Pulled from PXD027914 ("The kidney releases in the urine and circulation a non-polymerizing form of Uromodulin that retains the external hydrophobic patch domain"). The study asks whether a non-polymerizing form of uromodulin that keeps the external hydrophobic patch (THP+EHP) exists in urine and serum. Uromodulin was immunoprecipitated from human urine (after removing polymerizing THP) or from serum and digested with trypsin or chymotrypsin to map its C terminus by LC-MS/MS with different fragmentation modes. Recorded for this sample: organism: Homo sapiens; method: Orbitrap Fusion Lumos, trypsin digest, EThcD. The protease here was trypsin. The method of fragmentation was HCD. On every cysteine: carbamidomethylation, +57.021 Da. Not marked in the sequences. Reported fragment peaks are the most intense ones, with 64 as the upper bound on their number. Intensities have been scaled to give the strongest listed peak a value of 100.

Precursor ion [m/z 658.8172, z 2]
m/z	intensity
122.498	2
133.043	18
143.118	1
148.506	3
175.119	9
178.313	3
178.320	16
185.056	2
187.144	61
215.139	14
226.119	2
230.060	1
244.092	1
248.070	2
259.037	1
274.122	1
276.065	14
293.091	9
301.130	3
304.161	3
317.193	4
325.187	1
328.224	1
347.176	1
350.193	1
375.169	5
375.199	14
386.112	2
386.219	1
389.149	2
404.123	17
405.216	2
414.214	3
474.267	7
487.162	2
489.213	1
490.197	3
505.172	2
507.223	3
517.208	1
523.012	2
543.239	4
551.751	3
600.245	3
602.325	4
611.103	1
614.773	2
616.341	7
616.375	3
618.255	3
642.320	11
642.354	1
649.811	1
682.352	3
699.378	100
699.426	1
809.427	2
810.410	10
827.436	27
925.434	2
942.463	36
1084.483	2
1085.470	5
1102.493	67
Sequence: TLCDQPQVAER
Probability correct: 99%
Monoisotopic mass: 1315.6190 Da
Mass error: +0.6 ppm
Intensity explained: 84%
Bond coverage: 9 of 10
Residues the ladder does not order: T1-L2
Ion assignments: immonium C(cam) = 133.043 | y1 = 175.119 | a2 = 187.144 | b2 = 215.139 | int QP = 226.119 | int DQ = 244.092 | int CD-CO = 248.070 | int LC = 274.122 | int CD = 276.065 | y2 = 304.161 | int PQV = 325.187 | a3 = 347.176 | y6++ = 350.193 | b3 = 375.169 | y3 = 375.199 | int LCD = 389.149 | int CDQ = 404.123 | y7-H2O++ = 405.216 | y4 = 474.267 | b4 = 490.197 | int LCDQ = 517.208 | y9-NH3++ = 543.239 | y9++ = 551.751 | b5-H2O = 600.245 | y5 = 602.325 | b5 = 618.255 | parent-H2O++ = 649.811 | y6-NH3 = 682.352 | y6 = 699.378 | y7-H2O = 809.427 | y7-NH3 = 810.410 | y7 = 827.436 | y8-NH3 = 925.434 | y8 = 942.463 | y9-H2O = 1084.483 | y9-NH3 = 1085.470 | y9 = 1102.493